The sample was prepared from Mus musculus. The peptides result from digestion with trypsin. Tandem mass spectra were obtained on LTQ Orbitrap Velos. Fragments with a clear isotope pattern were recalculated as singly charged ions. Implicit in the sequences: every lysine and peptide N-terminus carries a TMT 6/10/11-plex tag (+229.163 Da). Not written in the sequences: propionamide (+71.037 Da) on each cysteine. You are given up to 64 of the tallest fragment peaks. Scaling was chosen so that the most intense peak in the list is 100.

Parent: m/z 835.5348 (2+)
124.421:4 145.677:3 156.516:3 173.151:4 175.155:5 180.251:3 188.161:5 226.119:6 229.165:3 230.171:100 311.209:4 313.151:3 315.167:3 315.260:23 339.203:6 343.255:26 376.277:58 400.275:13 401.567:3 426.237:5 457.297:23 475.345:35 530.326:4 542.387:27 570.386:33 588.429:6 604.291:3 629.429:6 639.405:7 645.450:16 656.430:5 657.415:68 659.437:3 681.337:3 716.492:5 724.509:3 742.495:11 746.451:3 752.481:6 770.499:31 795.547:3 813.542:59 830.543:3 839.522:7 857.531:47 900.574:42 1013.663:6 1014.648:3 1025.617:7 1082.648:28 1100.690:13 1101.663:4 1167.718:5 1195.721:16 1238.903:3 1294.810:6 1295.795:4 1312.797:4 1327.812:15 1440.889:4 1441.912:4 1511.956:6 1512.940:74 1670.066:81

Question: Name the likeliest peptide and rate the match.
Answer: LGGLSISPAGIVK
Confidence in the match: secure
Also possible: none found

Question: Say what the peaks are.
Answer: {"int. PAG": 226.119, "whole tag": 230.171, "int. SPAG": 313.151, "int. GGLS": 315.167, "a1": 315.260, "int. PAGI": 339.203, "b1": 343.255, "y1": 376.277, "b2": 400.275, "b3": 457.297, "y2": 475.345, "a4": 542.387, "b4": 570.386, "y3": 588.429, "b5-H2O": 639.405, "y4": 645.450, "b5": 657.415, "y5": 716.492, "b6-H2O": 752.481, "b6": 770.499, "y6": 813.542, "b7-H2O": 839.522, "b7": 857.531, "y7": 900.574, "y8": 1013.663, "b9": 1025.617, "b10": 1082.648, "y9": 1100.690, "b11": 1195.721, "b12": 1294.810, "y12": 1327.812, "parent": 1670.066}

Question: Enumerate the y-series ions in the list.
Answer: y1, y2, y3, y4, y5, y6, y7, y8, y9 and y12.

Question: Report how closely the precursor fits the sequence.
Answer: Referenced to the computed m/z of 835.5345, the error is +0.4 ppm.